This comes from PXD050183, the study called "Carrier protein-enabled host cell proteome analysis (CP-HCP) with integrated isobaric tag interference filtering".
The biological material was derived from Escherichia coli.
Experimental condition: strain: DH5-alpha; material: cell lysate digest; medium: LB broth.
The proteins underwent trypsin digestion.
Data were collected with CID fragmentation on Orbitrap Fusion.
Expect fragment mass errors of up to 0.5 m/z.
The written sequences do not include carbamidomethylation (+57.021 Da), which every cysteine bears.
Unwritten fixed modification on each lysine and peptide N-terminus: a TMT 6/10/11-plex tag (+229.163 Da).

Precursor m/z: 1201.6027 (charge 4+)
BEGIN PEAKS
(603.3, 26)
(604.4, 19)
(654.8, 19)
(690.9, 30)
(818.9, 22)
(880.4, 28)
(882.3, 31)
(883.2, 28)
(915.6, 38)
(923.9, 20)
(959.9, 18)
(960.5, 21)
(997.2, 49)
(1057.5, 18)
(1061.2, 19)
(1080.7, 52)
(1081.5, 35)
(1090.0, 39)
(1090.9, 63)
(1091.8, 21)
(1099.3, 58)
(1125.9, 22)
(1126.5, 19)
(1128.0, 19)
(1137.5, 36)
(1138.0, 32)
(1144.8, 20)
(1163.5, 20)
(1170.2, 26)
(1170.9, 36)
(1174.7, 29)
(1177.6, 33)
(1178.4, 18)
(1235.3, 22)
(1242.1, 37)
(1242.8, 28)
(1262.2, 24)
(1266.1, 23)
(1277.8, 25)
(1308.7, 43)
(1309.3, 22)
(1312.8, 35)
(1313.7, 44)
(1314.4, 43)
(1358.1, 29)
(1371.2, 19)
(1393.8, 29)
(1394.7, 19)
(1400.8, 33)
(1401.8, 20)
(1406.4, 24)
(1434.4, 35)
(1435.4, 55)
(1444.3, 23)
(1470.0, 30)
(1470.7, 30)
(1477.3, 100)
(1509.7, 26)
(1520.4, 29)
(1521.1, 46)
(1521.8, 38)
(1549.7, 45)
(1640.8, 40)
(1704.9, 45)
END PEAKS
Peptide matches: {"LMEIAQQQHAQQQTAGADASANNAKDDDVVDAEFEEVK as its M+1 isotope": "very weak, 25%", "LMEIAQQQHAQQQTAGADASAN[+0.9840]NAKDDDVVDAEFEEVK": "very weak, 15%", "LMEIAQQQHAQQ[+0.9840]QTAGADASANNAKDDDVVDAEFEEVK": "very weak, 10%", "LMEIAQQQHAQ[+0.9840]QQTAGADASANNAKDDDVVDAEFEEVK": "very weak, 10%", "another sequence or form": "weak, 40%"}
Precursor neutral mass: 4802.382 Da (M+1 peak)
Peaks accounted for, taking the likeliest candidate:
880.4,y(5)
1080.7,y(7) +AE
1393.8,y(10) +VVD
1312.8,y(20)++
1434.4,y(23)++ +GAD
1470.0,y(24)++ +A
1520.4,y(25)++ +T
603.3,b(3) +LME
915.6,b(6) +IAQ
1308.7,b(9) +QQH
654.8,b(9)++
818.9,b(12)++ +AQQ
997.2,b(16)++
1090.0,b(18)++ +AD
1125.9,b(19)++ +A
1137.5,b(28)+++
1099.3,y(27)+++ or b(27)+++
1400.8,b(35)+++ or y(35)+++
1081.5,y(7) iso1
1394.7,y(10) iso1